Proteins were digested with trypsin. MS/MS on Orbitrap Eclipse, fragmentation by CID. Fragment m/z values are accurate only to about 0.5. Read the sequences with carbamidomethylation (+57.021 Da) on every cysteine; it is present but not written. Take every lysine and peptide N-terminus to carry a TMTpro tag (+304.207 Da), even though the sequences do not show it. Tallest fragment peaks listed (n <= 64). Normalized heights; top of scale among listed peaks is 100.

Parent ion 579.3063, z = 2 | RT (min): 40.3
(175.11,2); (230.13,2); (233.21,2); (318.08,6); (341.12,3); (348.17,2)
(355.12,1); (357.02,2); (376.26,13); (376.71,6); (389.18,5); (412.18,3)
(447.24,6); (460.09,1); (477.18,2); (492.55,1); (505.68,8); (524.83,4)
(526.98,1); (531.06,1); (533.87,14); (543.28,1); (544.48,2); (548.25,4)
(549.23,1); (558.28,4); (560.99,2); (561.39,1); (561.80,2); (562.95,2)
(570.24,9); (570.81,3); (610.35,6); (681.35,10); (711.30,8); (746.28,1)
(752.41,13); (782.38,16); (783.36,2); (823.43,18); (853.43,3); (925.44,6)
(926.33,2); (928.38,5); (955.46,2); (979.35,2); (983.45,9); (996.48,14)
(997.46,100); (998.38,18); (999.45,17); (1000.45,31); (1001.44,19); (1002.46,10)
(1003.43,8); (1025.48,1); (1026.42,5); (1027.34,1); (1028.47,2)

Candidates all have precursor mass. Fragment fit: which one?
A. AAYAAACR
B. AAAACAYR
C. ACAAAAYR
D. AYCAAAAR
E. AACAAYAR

The answer is A, AAYAAACR. Ion matches (b and y): 12 for A, 6 for B, 4 for C, 5 for D and 6 for E.

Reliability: 0.99
Fragment ions: y1 = 175.11, y2-NH3 = 318.08, a1 = 348.17, b1 = 376.26, y3-NH3 = 389.18, b2 = 447.24, y4 = 477.18, y5 = 548.25, y5 isotope = 549.23, p-H2O++ = 570.24, b3 = 610.35, b4 = 681.35, y6 = 711.30, b5 = 752.41, y7 = 782.38, y7 isotope = 783.36, b6 = 823.43, a7 = 955.46, b7 = 983.45